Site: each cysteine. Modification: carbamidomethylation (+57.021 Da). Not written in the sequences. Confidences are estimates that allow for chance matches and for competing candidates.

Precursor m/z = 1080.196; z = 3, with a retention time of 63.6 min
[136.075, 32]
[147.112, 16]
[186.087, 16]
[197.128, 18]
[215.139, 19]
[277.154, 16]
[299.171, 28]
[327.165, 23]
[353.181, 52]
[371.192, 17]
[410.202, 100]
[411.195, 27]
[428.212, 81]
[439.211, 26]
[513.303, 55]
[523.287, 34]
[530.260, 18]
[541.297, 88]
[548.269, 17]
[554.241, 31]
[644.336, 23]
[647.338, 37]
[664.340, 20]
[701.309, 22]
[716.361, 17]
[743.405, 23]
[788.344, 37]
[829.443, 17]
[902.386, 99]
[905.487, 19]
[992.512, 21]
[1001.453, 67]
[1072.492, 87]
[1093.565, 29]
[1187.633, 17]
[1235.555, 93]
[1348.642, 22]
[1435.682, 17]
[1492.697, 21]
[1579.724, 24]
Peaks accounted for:
y1 +K 147.112
y4 +DYE 554.241
y5 +F 701.309
y6 +S 788.344
y7 +N 902.386
y8 +V 1001.453
y9 +A 1072.492
y10 +Y 1235.555
y11 +L 1348.642
y12 +S 1435.682
y13 +G 1492.697
y14 +S 1579.724
b3 +EIQ 371.192
b4 +G 428.212
b5 +L 541.297
b11 1187.633
b3-18 353.181
b4-18 410.202
b5-18 523.287
a2 215.139
a5 513.303
internal-QG 186.087
internal-PV 197.128
internal-LY 277.154
internal-IQG 299.171
internal-PVTSY 548.269
internal-PVTSYV 647.338
imm Y 136.075
Leading candidate: EIQGLPVTSYVSINSASGSLYAVNSFDYEK - confident, 99%
Mods: none | Calculated monoisotopic mass: 3237.5718 Da | Backbone bonds with an ion: 16 of 29 | Protein: Protocadherin alpha-C2 (PCDHAC2, Q9Y5I4) | Location: 512-541 | Species: Homo sapiens | Neutral mass: 3237.566 Da | Residues the ladder does not order: E1-Q3, P6-V11, S12-A16, D27-E29

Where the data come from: Organism of origin: Homo sapiens. The proteins had been digested by trypsin. For these spectra the fragmentation method was HCD.